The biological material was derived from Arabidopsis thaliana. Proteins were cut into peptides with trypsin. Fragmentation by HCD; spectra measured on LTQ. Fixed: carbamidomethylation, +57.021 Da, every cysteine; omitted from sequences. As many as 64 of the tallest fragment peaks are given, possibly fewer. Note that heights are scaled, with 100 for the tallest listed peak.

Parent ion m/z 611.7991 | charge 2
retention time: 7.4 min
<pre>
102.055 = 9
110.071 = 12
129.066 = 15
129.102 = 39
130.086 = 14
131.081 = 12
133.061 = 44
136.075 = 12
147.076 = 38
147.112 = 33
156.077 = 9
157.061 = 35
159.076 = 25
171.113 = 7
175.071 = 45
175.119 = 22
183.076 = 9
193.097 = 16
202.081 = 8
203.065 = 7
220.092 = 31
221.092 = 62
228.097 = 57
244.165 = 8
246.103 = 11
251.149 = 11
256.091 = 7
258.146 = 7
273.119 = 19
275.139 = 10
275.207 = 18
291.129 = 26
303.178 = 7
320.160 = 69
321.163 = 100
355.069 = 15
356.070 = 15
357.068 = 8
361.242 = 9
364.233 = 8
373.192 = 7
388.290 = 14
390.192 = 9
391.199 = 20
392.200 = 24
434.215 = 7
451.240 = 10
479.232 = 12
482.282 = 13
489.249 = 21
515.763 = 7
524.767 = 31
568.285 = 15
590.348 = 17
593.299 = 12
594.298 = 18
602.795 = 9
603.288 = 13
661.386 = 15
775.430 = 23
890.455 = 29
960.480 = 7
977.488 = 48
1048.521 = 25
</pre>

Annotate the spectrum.
y1 +K 147.112
y2 +K 275.207
y3 +L 388.290
y5 +SD 590.348
y6 +A 661.386
y7 +N 775.430
y8 +D 890.455
y9 +S 977.488
y9^2 489.249
y10 +A 1048.521
y10^2 524.767
y11^2 +S 568.285
b2 +SS 175.071
y1-18 129.102
y1-17 130.086
y10-18^2 515.763
b2-18 157.061
b3-18 228.097
a2 147.076
precursor-18^2 602.795
precursor-17^2 603.288
int(NAS) 273.119

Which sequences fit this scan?
SSASDNASDLKK (firm, 99%)

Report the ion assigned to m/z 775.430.
The ion y7 accounts for m/z 775.430: the last 7 residues (NASDLKK), charge 1+.

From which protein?
ATP synthase gamma chain 1, chloroplastic (ATPC1, Q01908), residues 333 to 344; the same sequence is also encoded elsewhere (other genes: 2).

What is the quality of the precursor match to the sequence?
Calculation gives m/z 611.7991, hence an error of -0.1 ppm.

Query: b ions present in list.
b2.